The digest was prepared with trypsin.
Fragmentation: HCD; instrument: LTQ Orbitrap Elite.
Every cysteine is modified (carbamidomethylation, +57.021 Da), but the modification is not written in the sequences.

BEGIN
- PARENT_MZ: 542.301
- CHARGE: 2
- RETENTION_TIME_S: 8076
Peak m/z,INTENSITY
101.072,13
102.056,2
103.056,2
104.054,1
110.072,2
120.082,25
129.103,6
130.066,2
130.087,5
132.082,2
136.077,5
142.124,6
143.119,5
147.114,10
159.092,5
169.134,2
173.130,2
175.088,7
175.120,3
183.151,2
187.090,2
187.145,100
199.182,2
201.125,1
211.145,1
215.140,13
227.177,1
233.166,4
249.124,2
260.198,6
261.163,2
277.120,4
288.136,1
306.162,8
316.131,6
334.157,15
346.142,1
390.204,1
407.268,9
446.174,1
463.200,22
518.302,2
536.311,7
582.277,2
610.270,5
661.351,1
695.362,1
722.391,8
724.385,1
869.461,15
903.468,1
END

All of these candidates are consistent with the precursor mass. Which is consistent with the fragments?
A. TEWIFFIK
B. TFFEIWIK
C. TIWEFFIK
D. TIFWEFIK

D
Matched b and y ions by option: 3 for A, 3 for B, 5 for C and 7 for D.

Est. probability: 0.99
Annotation:
immonium E	102.056
immonium F	120.082
y1-H2O	129.103
y1-NH3	130.087
y1	147.114
immonium W	159.092
a2	187.145
b2	215.140
IF-CO internal	233.166
EF-CO internal	249.124
y2	260.198
IF internal	261.163
EF internal	277.120
WE-CO internal	288.136
FW-CO internal	306.162
WE internal	316.131
FW internal	334.157
EFI internal	390.204
y3	407.268
FWE internal	463.200
y4-H2O	518.302
y4	536.311
FWEF internal	610.270
y5	722.391
y6	869.461